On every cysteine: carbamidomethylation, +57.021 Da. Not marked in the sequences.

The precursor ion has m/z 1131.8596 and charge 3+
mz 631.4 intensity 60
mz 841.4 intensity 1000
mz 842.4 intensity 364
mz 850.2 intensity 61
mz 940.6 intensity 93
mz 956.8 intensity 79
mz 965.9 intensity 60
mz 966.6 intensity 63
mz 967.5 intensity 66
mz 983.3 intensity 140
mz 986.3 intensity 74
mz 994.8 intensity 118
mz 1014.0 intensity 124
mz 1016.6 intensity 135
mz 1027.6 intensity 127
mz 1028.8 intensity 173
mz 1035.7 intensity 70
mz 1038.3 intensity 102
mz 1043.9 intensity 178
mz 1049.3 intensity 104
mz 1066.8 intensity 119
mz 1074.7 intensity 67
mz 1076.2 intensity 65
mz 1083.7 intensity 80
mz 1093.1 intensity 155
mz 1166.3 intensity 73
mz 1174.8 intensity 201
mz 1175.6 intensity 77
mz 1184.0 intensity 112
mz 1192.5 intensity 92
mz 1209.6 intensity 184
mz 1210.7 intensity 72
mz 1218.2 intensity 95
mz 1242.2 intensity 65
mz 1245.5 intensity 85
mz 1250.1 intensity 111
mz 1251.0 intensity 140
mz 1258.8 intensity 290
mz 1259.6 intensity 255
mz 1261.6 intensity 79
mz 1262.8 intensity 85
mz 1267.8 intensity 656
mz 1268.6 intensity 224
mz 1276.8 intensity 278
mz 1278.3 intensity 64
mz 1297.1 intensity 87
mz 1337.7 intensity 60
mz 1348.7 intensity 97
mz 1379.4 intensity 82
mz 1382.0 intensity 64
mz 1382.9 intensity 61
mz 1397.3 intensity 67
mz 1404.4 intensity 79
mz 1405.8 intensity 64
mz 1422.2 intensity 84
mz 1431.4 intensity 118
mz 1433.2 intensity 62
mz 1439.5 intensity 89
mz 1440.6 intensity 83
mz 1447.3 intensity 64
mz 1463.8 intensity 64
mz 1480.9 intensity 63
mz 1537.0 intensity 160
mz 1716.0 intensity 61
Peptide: DLTSLGHNENQQGSFSSQGGSSFSVPIFYSSK with an M+1 precursor
Confidence: 0.45
Runners-up: DLTSLGHNENQQGSFSSQ(deam)GGSSFSVPIFYSSK - 0.30; another sequence or form - 0.25
The extra dalton could be deamidation or an isotope peak.
Neutral mass: 3392.557 Da (M+1 peak)
Fragment matches, assuming the first:
  841.4 y7
  842.4 y7 M+1
  940.6 y8
  965.9 b18^2+
  967.5 b9
  994.8 b19^2+
  1014.0 b20-H2O^2+
  1027.6 y9
  1028.8 y20^2+
  1066.8 b21^2+
  1083.7 y21-H2O^2+
  1174.8 y10 or b23-H2O^2+
  1184.0 b23^2+
  1192.5 b11-NH3
  1209.6 b11
  1210.7 b11 M+1
  1218.2 b24-H2O^2+
  1261.6 y11
  1267.8 b25-H2O^2+
  1276.8 b25^2+
  1278.3 y24^2+
  1337.7 b12
  1348.7 y12
  1382.0 b27^2+
  1405.8 y13
  1463.8 b14-H2O
  1537.0 b29^2+
  1716.0 b16

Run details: Species of origin: Homo sapiens. Conditions of this sample: material: blood plasma, immunodepleted of 14 abundant proteins. The digestion used trypsin. Spectra from LTQ Orbitrap Elite, fragmentation method CID. The fragment scans are low resolution (about ±0.5 m/z).